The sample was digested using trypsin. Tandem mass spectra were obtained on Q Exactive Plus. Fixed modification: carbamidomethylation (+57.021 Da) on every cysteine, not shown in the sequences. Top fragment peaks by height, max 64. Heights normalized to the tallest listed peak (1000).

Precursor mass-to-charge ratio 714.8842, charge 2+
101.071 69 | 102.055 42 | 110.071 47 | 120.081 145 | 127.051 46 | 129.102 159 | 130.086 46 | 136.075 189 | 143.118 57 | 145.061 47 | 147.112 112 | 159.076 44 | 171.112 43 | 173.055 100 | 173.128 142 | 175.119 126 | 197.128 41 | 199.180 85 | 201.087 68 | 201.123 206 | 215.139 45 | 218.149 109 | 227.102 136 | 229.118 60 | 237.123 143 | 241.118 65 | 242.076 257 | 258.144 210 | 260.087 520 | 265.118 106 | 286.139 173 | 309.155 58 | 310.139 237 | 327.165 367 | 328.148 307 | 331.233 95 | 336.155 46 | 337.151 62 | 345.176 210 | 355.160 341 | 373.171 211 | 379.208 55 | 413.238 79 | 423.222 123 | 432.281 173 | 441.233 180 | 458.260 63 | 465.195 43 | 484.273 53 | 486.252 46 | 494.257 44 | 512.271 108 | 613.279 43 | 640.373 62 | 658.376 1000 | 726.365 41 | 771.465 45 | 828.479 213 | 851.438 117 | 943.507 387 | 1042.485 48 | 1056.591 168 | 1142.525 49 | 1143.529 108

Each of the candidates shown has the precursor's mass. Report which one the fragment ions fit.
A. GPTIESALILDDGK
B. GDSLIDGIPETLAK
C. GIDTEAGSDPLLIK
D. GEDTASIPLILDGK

The peptide is GDSLIDGIPETLAK (B). Per candidate, the matched b and y ions number 1 for A, 13 for B, 3 for C and 1 for D.

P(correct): 99%
Annotation:
102.055 Imm-E
129.102 y1-H2O
130.086 y1-NH3
143.118 internal-GI-CO
145.061 a2
147.112 y1
171.112 internal-GI
173.055 b2
197.128 internal-TL-H2O
201.123 y2-NH3
215.139 internal-TL
218.149 y2
227.102 internal-PE
229.118 internal-ID
242.076 b3-H2O
260.087 b3
286.139 internal-IDG
310.139 internal-PET-H2O
328.148 internal-PET
331.233 y3
345.176 a4
355.160 b4-H2O
373.171 b4
432.281 y4
441.233 internal-IPET
458.260 a5
486.252 b5
512.271 internal-PETLA
658.376 y6
771.465 y7
828.479 y8
943.507 y9
1056.591 y10